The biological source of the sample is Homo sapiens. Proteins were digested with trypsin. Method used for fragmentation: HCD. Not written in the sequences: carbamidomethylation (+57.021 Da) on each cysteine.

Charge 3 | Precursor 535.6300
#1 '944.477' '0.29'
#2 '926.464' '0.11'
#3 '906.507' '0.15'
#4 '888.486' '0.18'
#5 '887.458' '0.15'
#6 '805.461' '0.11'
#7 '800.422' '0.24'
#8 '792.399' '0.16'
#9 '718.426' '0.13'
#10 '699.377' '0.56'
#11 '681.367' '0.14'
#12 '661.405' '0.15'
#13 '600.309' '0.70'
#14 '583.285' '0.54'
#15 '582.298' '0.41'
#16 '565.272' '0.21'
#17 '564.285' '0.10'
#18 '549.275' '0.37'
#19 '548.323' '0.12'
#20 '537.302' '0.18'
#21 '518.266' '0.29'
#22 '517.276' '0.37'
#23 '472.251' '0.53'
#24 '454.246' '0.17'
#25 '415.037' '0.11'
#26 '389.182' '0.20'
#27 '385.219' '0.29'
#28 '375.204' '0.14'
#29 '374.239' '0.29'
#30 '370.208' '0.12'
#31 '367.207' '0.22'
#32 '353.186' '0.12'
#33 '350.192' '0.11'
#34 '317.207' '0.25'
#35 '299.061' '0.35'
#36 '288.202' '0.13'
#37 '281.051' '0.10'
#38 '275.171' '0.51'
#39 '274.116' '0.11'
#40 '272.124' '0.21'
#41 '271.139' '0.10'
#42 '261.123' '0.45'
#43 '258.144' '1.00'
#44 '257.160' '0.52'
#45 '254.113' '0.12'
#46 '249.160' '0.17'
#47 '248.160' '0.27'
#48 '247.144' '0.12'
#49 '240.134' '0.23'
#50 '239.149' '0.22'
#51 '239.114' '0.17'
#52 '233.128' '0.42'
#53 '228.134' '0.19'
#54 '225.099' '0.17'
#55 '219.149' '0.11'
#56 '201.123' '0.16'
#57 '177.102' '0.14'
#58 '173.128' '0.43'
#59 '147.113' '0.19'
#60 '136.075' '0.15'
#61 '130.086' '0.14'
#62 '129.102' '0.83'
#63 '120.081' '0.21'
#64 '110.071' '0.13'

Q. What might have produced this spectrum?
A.
1. KKGFSLGSTVQSHTK	almost certain

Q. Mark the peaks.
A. 110.071 imm H, 120.081 imm F, 129.102 b2++, 130.086 y1-NH3, 147.113 y1, 173.128 int. SL-CO, 201.123 int. SL, 225.099 int. SH, 228.134 int. VQ, 239.114 int. HT, 240.134 int. SLG-H2O, 248.160 y2, 258.144 int. SLG, 350.192 y6++, 367.207 y3-H2O, 385.219 y3, 472.251 y4, 548.323 b5, 564.285 y11-NH3++, 582.298 y5-H2O, 583.285 y5-NH3, 600.309 y5, 661.405 b6, 681.367 y6-H2O, 699.377 y6, 718.426 b7, 800.422 y7, 805.461 b8, 887.458 y8, 888.486 b9-H2O, 906.507 b9, 926.464 y9-H2O, 944.477 y9

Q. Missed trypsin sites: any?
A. 2, located after K1 and K2.

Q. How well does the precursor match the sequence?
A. The deviation from the calculated m/z of 535.6300 is 0.0 ppm.